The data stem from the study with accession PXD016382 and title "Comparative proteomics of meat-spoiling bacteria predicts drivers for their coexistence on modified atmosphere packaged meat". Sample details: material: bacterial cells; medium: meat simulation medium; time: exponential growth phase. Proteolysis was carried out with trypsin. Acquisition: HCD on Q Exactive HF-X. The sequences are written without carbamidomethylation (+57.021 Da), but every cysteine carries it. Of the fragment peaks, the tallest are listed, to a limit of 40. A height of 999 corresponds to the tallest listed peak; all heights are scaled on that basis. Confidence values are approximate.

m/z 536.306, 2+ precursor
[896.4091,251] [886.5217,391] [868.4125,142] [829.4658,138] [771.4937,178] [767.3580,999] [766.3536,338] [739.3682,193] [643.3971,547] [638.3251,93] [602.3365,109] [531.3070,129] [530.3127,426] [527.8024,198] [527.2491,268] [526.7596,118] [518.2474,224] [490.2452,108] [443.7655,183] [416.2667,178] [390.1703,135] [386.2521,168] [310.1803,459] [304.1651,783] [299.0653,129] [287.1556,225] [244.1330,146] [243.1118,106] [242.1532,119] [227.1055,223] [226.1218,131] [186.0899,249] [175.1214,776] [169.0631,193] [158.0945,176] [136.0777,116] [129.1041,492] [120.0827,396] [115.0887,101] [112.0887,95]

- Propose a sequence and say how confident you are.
  GQDKLNQLR (99%)

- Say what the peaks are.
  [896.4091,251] [n/a] [886.5217,391] [y7] [868.4125,142] [n/a] [829.4658,138] [n/a] [771.4937,178] [y6] [767.3580,999] [n/a] [766.3536,338] [n/a] [739.3682,193] [n/a] [643.3971,547] [y5] [638.3251,93] [n/a] [602.3365,109] [n/a] [531.3070,129] [n/a] [530.3127,426] [y4] [527.8024,198] [n/a] [527.2491,268] [n/a] [526.7596,118] [n/a] [518.2474,224] [n/a] [490.2452,108] [n/a] [443.7655,183] [y7++] [416.2667,178] [y3] [390.1703,135] [n/a] [386.2521,168] [y6++] [310.1803,459] [n/a] [304.1651,783] [n/a] [299.0653,129] [n/a] [287.1556,225] [n/a] [244.1330,146] [internal DK] [243.1118,106] [internal NQ] [242.1532,119] [internal QL] [227.1055,223] [n/a] [226.1218,131] [n/a] [186.0899,249] [b2] [175.1214,776] [y1] [169.0631,193] [b2-NH3] [158.0945,176] [a2] [136.0777,116] [n/a] [129.1041,492] [n/a] [120.0827,396] [n/a] [115.0887,101] [n/a] [112.0887,95] [imm. R-NH3]

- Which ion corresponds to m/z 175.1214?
  The ion y1 accounts for m/z 175.1214: the last residue (R), charge 1+.

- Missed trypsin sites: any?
  Cleavage was missed after K4, for a total of 1.

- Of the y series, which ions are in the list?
  y1, y3, y4, y5, y6 and y7.

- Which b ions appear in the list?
  b2.